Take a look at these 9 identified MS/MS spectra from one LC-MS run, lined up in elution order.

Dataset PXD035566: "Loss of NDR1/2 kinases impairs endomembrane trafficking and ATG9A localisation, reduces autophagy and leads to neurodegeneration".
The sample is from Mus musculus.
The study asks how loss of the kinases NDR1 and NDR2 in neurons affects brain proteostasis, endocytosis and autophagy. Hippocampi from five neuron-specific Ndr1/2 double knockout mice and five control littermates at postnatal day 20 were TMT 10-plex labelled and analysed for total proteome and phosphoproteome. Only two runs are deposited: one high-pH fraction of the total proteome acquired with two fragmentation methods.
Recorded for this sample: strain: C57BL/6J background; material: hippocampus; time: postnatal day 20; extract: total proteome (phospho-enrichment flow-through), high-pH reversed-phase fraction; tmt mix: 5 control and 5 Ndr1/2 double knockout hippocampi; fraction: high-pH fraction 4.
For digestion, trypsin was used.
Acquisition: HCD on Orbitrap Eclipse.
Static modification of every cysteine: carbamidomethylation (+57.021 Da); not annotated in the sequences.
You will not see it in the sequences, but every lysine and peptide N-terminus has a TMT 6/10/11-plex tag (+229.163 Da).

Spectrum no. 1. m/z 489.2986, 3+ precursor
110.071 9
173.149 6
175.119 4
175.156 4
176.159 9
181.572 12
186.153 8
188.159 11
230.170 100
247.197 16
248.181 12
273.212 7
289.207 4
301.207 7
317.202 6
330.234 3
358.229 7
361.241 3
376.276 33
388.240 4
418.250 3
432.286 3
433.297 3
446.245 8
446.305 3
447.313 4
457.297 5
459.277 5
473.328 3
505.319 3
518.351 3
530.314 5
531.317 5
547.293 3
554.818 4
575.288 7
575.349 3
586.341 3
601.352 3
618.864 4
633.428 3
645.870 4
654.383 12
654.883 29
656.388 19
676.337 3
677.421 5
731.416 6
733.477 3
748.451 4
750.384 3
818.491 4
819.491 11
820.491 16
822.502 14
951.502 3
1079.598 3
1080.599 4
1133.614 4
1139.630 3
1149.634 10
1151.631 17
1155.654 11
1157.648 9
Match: SEETGKK (confidence 90%)
Calculated mass: 1464.8756 Da | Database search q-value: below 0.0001
Peak labels: 230.17 is whole tag, 376.28 is y1, 446.25 is b2, 575.29 is b3, 317.20 is b1, 289.21 is a1, 676.34 is b4, 547.29 is a3, 418.25 is a2, 575.35 is y6^2+, 446.31 is y4^2+

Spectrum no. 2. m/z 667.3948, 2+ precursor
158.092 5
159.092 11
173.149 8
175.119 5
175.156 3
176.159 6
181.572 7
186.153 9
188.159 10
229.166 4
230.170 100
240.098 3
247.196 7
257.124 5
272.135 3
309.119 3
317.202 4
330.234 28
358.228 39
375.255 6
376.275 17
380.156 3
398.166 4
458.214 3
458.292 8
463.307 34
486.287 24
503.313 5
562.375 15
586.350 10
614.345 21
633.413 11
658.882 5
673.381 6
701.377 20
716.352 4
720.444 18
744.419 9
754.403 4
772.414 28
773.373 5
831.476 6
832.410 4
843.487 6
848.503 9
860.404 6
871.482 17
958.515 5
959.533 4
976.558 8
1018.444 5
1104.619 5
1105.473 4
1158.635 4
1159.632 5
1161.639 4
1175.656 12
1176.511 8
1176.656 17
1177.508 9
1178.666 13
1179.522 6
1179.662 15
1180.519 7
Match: QQQSAVSK (confidence 99%)
Calculated mass: 1332.7767 Da | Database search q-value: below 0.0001
Peak labels: 230.17 is whole tag, 358.23 is b1, 463.31 is y2, 330.23 is a1, 772.41 is b5, 486.29 is b2, 614.35 is b3, 701.38 is b4, 720.44 is y5, 376.28 is y1, 871.48 is b6, 562.38 is y3, 633.41 is y4, 586.35 is a3, 848.50 is y6, 744.42 is a5, 976.56 is y7, 458.29 is a2, 843.49 is a6, 831.48 is y6-NH3, 673.38 is a4, 658.88 is prec-NH3^2+, 958.52 is b7, 257.12 is QQ internal, 959.53 is y7-NH3, 754.40 is b5-H2O
Likely interfering peptide: SGGGGGGGGSWGGR (2+, m/z 667.82): 175.12 is y1, 716.35 is b8, 773.37 is b9, 860.40 is b10, 1018.44 is y13

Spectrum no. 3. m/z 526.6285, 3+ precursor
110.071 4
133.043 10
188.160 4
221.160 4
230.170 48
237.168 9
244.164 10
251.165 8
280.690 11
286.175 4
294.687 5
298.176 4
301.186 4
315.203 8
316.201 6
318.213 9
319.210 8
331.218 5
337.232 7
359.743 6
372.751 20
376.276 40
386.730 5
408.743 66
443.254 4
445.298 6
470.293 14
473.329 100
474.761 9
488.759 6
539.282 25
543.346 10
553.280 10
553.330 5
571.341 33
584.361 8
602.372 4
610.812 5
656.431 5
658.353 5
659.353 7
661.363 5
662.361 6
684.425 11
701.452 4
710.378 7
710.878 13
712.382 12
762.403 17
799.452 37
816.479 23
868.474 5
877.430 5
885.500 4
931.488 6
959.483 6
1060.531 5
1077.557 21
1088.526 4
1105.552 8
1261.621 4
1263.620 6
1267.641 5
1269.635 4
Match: TRTLDCEPK (confidence 99%)
Calculated mass: 1576.8649 Da | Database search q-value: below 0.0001
Peak labels: 473.33 is y2, 408.74 is b5^2+, 230.17 is whole tag, 376.28 is y1, 799.45 is b5-NH3, 571.34 is b3-NH3, 816.48 is b5, 1077.56 is a7, 762.40 is y4, 470.29 is b2-NH3, 684.43 is b4-NH3, 244.16 is b2^2+, 553.28 is b7^2+, 133.04 is C(cam) immonium, 237.17 is y2^2+, 584.36 is y3-H2O, 1105.55 is b7, 488.76 is b6^2+, 959.48 is b6-NH3, 877.43 is y5, 331.22 is b1, 294.69 is b3^2+, 602.37 is y3, 1088.53 is b7-NH3, 701.45 is b4, 286.18 is b3-NH3^2+

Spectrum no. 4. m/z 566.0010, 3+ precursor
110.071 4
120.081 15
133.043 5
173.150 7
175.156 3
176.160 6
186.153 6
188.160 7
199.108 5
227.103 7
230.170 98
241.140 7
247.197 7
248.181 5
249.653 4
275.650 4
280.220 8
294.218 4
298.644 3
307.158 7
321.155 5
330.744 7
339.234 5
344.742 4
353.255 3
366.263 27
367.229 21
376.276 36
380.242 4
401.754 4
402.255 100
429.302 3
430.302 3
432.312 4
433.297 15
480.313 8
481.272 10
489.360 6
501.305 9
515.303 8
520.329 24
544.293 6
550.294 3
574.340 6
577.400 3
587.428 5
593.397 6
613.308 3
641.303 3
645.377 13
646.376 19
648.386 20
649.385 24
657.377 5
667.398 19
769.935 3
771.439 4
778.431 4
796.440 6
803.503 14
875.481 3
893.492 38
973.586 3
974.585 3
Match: KTDPEFSGK (confidence 99%)
Calculated mass: 1694.9812 Da | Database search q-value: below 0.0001
Peak labels: 402.26 is b3^2+, 230.17 is whole tag, 893.49 is y6, 376.28 is y1, 649.39 is y4-H2O, 520.33 is y3, 667.40 is y4, 120.08 is F immonium, 433.30 is y2, 803.50 is b3, 515.30 is b5^2+, 227.10 is PE internal, 796.44 is y5, 587.43 is b1, 199.11 is PE-CO internal, 778.43 is y5-H2O, 294.22 is b1^2+, 344.74 is b2^2+, 875.48 is y6-H2O

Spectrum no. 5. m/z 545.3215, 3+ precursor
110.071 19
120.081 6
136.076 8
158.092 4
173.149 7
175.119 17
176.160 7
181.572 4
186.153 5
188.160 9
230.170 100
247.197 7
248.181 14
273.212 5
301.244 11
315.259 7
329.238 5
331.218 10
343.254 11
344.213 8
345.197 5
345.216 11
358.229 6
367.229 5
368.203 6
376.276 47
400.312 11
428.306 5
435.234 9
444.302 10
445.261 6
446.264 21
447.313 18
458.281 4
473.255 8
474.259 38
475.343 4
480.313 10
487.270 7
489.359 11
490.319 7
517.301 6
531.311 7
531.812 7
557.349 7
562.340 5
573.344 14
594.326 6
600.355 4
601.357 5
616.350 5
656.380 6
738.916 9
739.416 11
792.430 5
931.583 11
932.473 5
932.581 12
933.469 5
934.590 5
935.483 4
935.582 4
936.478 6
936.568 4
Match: TLELRTEDAK (confidence 99%)
Calculated mass: 1632.9452 Da | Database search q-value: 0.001
Peak labels: 230.17 is whole tag, 376.28 is y1, 447.31 is y2, 573.34 is b3, 444.30 is b2, 331.22 is b1, 531.81 is y7^2+ 13C, 531.31 is y7^2+, 594.33 is b8^2+, 562.34 is y3, 792.43 is y5

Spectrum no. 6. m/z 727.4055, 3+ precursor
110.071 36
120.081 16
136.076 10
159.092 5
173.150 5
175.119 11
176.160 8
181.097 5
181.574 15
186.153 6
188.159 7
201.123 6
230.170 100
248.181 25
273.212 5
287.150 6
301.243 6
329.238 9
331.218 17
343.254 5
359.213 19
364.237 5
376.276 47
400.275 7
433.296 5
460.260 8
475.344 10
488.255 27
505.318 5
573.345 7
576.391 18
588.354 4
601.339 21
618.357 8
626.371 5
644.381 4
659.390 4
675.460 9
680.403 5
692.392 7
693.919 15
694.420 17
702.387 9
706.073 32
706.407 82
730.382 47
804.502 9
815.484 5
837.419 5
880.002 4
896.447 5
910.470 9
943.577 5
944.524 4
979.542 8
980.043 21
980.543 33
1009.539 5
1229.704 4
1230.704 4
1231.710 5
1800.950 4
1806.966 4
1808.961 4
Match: EELEPM[+15.9949]VFREVTVK (confidence 99%)
Calculated mass: 2179.1964 Da | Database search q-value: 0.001
Peak labels: 230.17 is whole tag, 376.28 is y1, 730.38 is b4, 706.07 is prec-CH4SO^3+, 488.26 is b2, 601.34 is b3, 359.21 is b1, 576.39 is y3, 331.22 is a1, 120.08 is F immonium, 475.34 is y2, 910.47 is b6-CH4SO, 702.39 is a4, 675.46 is y4, 804.50 is y5, 460.26 is a2, 573.35 is a3, 1009.54 is b7-CH4SO, 943.58 is y6-NH3

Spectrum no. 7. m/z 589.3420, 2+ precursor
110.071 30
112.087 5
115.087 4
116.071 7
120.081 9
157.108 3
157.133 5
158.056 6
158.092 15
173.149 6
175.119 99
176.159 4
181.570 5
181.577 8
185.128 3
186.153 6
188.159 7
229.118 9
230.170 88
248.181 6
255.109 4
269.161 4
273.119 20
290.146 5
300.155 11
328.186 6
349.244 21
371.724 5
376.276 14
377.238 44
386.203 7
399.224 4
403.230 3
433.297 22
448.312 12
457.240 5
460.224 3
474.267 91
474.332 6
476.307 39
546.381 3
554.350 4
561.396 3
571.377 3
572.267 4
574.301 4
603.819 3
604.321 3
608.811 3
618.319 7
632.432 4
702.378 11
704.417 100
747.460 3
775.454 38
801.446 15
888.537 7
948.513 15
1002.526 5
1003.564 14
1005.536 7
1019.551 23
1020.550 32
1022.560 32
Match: FVLDALDR (confidence 99%)
Calculated mass: 1176.6706 Da | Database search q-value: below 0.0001
Peak labels: 704.42 is b4, 175.12 is y1, 474.27 is y4, 230.17 is whole tag, 377.24 is b1, 476.31 is b2, 775.45 is b5, 349.24 is a1, 273.12 is y2-NH3, 801.45 is y7, 158.09 is y1-NH3, 1003.56 is b7, 448.31 is a2, 300.16 is LDA internal, 702.38 is y6, 120.08 is F immonium, 229.12 is LD internal, 888.54 is b6, 386.20 is y3-NH3, 328.19 is VLD internal, 290.15 is y2, 157.13 is AL-CO internal, 457.24 is y4-NH3, 112.09 is R-NH3 immonium, 399.22 is VLDA internal, 572.27 is y5-NH3, 747.46 is a5, 403.23 is y3, 185.13 is AL internal, 157.11 is y1-H2O, 571.38 is b3-H2O, 561.40 is a3

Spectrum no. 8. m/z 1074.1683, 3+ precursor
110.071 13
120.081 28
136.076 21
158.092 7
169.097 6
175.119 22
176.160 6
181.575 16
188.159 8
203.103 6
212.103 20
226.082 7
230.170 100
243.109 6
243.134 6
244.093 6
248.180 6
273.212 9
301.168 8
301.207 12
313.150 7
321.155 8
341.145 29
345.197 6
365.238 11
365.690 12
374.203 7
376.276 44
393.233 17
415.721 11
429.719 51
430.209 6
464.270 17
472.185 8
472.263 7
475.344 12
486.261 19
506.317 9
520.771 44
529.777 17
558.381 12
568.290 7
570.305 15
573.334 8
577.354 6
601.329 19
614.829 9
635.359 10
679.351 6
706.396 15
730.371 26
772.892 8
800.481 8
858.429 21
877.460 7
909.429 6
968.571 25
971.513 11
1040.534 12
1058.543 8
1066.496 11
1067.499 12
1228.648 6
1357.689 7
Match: YLENQTFRFDYAFDDSAPNEMVYR (confidence 90%)
Calculated mass: 3219.4811 Da | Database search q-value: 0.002
Peak labels: 230.17 is whole tag, 120.08 is F immonium, 175.12 is y1, 136.08 is Y immonium, 393.23 is b1, 1067.50 is y9 13C, 1066.50 is y9, 365.24 is a1, 635.36 is b3, 506.32 is b2, 321.16 is y2-NH3, 568.29 is y4, 877.46 is b5, 158.09 is y1-NH3

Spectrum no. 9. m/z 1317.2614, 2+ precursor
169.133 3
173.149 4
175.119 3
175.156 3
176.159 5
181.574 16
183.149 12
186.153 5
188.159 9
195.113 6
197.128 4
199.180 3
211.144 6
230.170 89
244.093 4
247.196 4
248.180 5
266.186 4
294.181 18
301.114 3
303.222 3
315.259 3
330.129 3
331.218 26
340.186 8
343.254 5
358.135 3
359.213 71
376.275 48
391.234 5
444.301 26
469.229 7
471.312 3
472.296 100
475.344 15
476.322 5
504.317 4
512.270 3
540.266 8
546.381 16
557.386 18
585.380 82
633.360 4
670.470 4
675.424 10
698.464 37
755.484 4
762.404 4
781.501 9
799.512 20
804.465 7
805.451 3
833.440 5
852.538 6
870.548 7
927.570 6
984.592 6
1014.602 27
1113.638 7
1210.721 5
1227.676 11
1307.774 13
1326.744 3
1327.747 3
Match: ELIITAGGENVPPVPIEEAVK (confidence 99%)
Calculated mass: 2632.5093 Da | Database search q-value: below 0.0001
Peak labels: 472.30 is b2, 230.17 is whole tag, 585.38 is b3, 359.21 is b1, 376.28 is y1, 698.46 is b4, 1014.60 is y7, 331.22 is a1, 444.30 is a2, 799.51 is b5, 557.39 is a3, 294.18 is VPP internal, 546.38 is y3, 475.34 is y2, 1307.77 is y10, 183.15 is PI-CO internal, 1227.68 is b10, 675.42 is y4, 781.50 is b5-H2O, 340.19 is PIE internal, 540.27 is PIEEA internal, 1113.64 is b9, 870.55 is b6, 469.23 is PIEE internal, 804.47 is y5, 984.59 is b8, 195.11 is PP internal, 927.57 is b7, 852.54 is b6-H2O, 211.14 is PI internal, 391.23 is PPVP internal, 1210.72 is y9, 504.32 is PPVPI internal, 197.13 is VP internal, 633.36 is PPVPIE internal, 670.47 is a4, 244.09 is EN internal, 330.13 is EEA internal, 169.13 is VP-CO internal, 1327.75 is b11 13C, 301.11 is GEN internal, 358.14 is GGEN internal, 1326.74 is b11